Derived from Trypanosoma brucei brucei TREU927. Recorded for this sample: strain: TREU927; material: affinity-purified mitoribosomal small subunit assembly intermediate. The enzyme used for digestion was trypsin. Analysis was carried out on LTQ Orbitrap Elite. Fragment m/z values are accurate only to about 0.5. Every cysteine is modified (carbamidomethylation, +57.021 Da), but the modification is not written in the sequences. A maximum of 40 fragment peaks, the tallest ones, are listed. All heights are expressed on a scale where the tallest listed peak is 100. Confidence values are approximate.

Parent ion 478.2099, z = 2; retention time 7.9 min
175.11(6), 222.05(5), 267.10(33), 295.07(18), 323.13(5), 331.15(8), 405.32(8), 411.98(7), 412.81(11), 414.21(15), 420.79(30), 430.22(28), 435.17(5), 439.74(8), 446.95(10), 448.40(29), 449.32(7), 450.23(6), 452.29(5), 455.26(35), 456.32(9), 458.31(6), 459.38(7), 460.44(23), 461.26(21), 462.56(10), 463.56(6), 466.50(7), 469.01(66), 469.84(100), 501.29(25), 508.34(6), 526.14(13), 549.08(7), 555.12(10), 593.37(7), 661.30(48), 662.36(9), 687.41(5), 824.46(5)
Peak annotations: 175.11 (y1), 267.10 (a2), 295.07 (b2), 331.15 (y6++), 412.81 (y7++), 430.22 (y4), 455.26 (b3), 456.32 (b3 M+1), 469.01 (p-H2O++), 501.29 (y5), 526.14 (b4), 661.30 (y6), 662.36 (y6 M+1), 824.46 (y7)
First choice: MYCAPTGR
ID confidence: 99%
Other possibilities: nothing close
Calculated monoisotopic mass: 954.4052 Da
Precursor mass error: +0.1 ppm
Bonds covered: 5 of 7
Source protein: Cytochrome C oxidase assembly protein, putative (Tb10.70.4380, Q38BT4)
Residues: 69-76
Organism: Trypanosoma brucei
Measured neutral mass: 954.405 Da